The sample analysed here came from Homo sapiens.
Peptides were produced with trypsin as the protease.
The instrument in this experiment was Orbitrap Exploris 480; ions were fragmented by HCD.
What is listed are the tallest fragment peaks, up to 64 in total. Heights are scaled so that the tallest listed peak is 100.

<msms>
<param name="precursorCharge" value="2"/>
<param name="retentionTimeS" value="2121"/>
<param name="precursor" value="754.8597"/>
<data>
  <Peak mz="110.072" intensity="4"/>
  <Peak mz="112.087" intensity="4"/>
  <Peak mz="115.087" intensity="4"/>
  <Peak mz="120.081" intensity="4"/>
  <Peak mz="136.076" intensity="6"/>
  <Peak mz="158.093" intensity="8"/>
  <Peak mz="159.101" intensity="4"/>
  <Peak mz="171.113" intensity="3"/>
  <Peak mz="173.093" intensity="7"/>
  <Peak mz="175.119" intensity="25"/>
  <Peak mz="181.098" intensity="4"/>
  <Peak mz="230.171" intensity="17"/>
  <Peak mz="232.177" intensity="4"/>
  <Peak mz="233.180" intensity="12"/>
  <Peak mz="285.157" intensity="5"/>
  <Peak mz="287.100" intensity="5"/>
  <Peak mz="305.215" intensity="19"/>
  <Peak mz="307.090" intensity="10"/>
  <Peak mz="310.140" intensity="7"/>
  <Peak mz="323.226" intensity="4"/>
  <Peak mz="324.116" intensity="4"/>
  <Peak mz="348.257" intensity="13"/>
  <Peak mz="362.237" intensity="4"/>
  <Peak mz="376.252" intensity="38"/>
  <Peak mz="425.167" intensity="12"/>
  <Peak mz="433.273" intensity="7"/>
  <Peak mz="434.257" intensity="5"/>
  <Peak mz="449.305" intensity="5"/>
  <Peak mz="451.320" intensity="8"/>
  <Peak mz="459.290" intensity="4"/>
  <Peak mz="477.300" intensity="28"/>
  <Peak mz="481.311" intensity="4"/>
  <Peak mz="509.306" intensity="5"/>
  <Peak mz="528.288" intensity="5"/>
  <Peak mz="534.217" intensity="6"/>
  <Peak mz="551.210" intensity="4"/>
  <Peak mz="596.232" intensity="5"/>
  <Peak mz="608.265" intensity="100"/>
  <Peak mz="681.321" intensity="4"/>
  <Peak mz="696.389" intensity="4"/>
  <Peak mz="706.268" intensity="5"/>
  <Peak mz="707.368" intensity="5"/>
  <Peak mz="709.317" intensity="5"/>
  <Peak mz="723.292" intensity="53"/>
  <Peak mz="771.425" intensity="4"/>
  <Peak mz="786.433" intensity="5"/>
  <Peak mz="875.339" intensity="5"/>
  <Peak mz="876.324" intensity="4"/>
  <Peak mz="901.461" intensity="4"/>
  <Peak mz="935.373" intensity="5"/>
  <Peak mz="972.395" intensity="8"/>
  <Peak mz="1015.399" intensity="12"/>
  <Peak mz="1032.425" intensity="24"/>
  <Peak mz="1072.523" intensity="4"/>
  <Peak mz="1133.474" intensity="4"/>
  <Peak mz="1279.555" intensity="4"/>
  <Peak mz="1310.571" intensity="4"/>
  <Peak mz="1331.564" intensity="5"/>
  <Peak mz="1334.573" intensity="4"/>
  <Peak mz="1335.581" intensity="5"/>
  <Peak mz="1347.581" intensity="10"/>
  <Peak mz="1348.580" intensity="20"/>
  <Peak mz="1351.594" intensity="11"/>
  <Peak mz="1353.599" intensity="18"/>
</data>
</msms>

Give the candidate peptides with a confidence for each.
[TMTpro]-ATPPDDGNLC[Methylthio]R - 0.99

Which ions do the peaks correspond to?
112.09 imm. R-NH3; 158.09 y1-NH3; 175.12 y1; 285.16 internal-GNL; 287.10 internal-DGN; 305.22 cleaved tag; 307.09 y2-NH3; 310.14 internal-PPD; 324.12 y2; 348.26 a1; 376.25 b1; 425.17 internal-PPDD; 449.31 a2; 459.29 b2-H2O; 477.30 b2; 534.22 y4-NH3; 596.23 internal-PPDDGN; 608.27 y5; 706.27 y6-NH3; 723.29 y6; 786.43 b5; 901.46 b6; 935.37 y8; 1015.40 y9-NH3; 1032.43 y9; 1072.52 b8; 1133.47 y10

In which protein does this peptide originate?
Sorbitol dehydrogenase (SORD, Q00796), residues 121 to 131.

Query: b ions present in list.
b1, b2, b5, b6 and b8.

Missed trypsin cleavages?
Zero.

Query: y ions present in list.
y1, y2, y5, y6, y8, y9 and y10.